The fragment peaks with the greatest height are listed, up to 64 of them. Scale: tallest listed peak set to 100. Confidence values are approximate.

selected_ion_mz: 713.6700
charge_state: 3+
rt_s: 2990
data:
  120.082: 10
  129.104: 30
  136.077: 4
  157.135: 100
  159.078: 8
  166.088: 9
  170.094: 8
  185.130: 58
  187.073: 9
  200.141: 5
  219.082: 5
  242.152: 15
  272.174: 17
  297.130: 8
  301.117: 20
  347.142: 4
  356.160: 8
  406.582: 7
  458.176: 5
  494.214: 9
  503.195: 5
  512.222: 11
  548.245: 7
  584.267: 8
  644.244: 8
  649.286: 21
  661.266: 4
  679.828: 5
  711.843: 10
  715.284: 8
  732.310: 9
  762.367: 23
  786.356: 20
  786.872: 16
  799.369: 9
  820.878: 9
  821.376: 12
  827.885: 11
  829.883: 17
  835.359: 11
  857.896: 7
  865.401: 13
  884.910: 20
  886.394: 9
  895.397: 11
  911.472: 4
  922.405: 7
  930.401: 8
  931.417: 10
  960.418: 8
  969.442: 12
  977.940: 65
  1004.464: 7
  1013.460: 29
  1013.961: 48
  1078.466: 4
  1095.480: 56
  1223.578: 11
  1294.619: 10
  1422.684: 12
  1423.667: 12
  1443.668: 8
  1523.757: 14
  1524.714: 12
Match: LAGENMTGAAKPYWHQSMF - 0.99
Modifications: none
Elemental formula: C96H139N25O27S2
Monoisotopic mass: 2137.9714 Da
Precursor mass error: +7.8 ppm
Share of listed intensity explained: 65%
Bond coverage: 15 of 18
Protein match: Apoptosis-inducing factor 1, mitochondrial (AIFM1, O95831)
Location: 464-482
Protein's organism: Homo sapiens
Neutral mass: 2137.988 Da
Stretches of unproven order: G8-A9, P12-Y13, Q16-S17
Fragment ions: [(166.088, "y1 +F"), (297.130, "y2 +M"), (512.222, "y4 +QS"), (649.286, "y5 +H"), (835.359, "y6 +W"), (1095.480, "y8 +PY"), (548.245, "y8++"), (1223.578, "y9 +K"), (1294.619, "y10 +A"), (1422.684, "y12 +GA"), (711.843, "y12++"), (762.367, "y13++ +T"), (827.885, "y14++ +M"), (884.910, "y15++ +N"), (977.940, "y17++ +GE"), (1013.460, "y18++ +A"), (185.130, "b2 +LA"), (242.152, "b3 +G"), (494.214, "y4-H2O"), (1078.466, "y8-NH3"), (1004.464, "y18-H2O++"), (157.135, "a2"), (159.078, "internal TG"), (187.073, "internal GE"), (200.141, "internal AK"), (219.082, "internal SM"), (301.117, "internal GEN"), (347.142, "internal NMT"), (584.267, "internal PYWH"), (120.082, "F immonium"), (136.077, "Y immonium"), (1013.961, "y18++ 13C")]

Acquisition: The specimen is from Homo sapiens. For these spectra the fragmentation method was HCD.